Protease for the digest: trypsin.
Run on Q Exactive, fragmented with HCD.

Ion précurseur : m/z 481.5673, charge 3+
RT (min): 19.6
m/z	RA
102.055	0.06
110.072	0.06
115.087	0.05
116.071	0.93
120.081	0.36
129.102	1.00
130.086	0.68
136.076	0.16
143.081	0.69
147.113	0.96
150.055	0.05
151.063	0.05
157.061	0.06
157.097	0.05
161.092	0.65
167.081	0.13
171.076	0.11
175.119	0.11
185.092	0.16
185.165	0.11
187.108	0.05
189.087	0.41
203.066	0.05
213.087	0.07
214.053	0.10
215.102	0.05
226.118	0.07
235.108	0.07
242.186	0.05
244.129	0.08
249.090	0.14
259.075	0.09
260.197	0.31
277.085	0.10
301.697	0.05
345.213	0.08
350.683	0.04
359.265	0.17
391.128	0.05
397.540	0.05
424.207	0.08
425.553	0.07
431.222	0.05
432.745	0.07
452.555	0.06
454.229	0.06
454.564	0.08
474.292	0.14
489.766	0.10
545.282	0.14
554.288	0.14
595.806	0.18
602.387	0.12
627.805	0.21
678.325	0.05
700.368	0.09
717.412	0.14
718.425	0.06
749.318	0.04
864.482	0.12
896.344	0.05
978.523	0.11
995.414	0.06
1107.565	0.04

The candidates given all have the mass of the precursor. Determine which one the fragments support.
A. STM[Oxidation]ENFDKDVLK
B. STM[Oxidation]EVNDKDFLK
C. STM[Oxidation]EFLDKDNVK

Best fit: A
b and y ions matched to peaks: 16 for A, 9 for B and 8 for C.

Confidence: confident
Identified fragments: imm E 102.055; imm F 120.081; y1-H2O 129.102; y1-NH3 130.086; y1 147.113; a2 161.092; b2-H2O 171.076; internal DV-CO 187.108; b2 189.087; internal DV 215.102; y2-H2O 242.186; internal DK 244.129; internal TM[Oxidation] 249.090; internal M[Oxidation]E-H2O 259.075; y2 260.197; internal M[Oxidation]E 277.085; y5++ 301.697; y3 359.265; internal M[Oxidation]EN 391.128; y7++ 432.745; y11+++ 452.555; y4 474.292; y8++ 489.766; y9-H2O++ 545.282; y9++ 554.288; y10-CH4SO++ 595.806; y5 602.387; y10++ 627.805; y11++ 678.325; y6 717.412; y7 864.482; y8 978.523; y9 1107.565